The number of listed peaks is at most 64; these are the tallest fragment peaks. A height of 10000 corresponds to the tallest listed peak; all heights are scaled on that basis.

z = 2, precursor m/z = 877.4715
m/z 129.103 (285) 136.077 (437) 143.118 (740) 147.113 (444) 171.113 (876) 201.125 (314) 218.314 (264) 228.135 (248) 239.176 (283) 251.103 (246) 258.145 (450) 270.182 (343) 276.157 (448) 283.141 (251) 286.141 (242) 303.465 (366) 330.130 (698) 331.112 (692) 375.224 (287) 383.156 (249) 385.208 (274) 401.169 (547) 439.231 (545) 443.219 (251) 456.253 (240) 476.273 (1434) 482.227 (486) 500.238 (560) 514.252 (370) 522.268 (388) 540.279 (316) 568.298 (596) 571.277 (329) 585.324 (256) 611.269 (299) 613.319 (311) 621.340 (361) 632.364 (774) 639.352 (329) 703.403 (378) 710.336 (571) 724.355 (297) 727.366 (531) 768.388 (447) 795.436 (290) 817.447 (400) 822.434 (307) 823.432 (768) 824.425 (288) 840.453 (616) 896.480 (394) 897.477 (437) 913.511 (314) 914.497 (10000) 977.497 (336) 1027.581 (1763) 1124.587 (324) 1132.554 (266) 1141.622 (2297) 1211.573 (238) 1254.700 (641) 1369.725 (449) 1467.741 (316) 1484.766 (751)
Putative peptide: GLVDDLNLPNAGVTVQ(+0.98)K 0.99
Modifications: deamidation on Q16 | Precursor mass error: +1.5 ppm | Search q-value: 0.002 | Protein match: Thioredoxin reductase 1, mitochondrial (Trxr1, P91938) | Protein's organism: Drosophila melanogaster | Measured neutral mass: 1752.928 Da | Order not shown by the fragments: G1-L2, G12-V13
Fragment assignments:
y1-H2O+	129.103
a2+	143.118
y1+	147.113
b2+	171.113
internal-VT	201.125
internal-LN	228.135
y2-H2O+	258.145
b3+	270.182
y2+	276.157
internal-PNA	283.141
internal-VDD	330.130
y3+	375.224
b4+	385.208
internal-NLPN	439.231
y4+	476.273
b5-H2O+	482.227
b5+	500.238
internal-PNAGVT	540.279
a6+	585.324
b6+	613.319
y6+	632.364
y7+	703.403
b7-NH3+	710.336
b7+	727.366
y8+	817.447
b8-H2O+	822.434
b8-NH3+	823.432
b8+	840.453
y9-H2O+	896.480
y9-NH3+	897.477
y9+	914.497
y10+	1027.581
y11-NH3+	1124.587
y11+	1141.622
y12+	1254.700
y13+	1369.725
y14-NH3+	1467.741
y14+	1484.766

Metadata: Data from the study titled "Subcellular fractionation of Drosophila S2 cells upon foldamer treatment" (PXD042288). The analysed material came from Drosophila melanogaster. The sample: material: cultured cells; medium: Schneider's Drosophila medium; time: 48 h. The proteins underwent trypsin digestion. Measured on Q Exactive HF (HCD).